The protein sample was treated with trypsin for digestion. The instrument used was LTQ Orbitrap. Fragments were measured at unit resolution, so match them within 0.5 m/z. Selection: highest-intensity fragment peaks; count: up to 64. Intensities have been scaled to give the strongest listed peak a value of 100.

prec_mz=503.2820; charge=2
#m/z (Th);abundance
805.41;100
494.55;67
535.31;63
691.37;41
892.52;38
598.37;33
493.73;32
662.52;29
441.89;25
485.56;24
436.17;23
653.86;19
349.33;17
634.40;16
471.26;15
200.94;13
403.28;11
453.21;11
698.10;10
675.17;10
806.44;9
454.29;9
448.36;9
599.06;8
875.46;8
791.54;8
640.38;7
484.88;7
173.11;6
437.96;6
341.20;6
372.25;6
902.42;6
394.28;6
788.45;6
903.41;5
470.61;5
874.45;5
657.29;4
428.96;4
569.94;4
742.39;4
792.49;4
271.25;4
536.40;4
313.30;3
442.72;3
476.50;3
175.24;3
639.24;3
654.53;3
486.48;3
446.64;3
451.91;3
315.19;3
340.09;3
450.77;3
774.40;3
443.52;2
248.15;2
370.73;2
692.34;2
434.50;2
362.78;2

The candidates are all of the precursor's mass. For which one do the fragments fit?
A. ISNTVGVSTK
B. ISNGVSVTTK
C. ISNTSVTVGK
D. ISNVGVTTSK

B
Number of matched b and y ions: 9 for A, 15 for B, 7 for C and 11 for D.

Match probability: 99%
Annotated peaks: a2 173.11, y2 248.15, b3 315.19, y3 349.33, b4 372.25, y8^2+ 403.28, y4 448.36, b5-H2O 453.21, b5 471.26, precursor-H2O^2+ 494.55, y5 535.31, y5 iso1 536.40, y6 634.40, b7-NH3 640.38, b7 657.29, y7 691.37, y7 iso1 692.34, y8-NH3 788.45, y8 805.41, y8 iso1 806.44, y9-H2O 874.45, y9-NH3 875.46, y9 892.52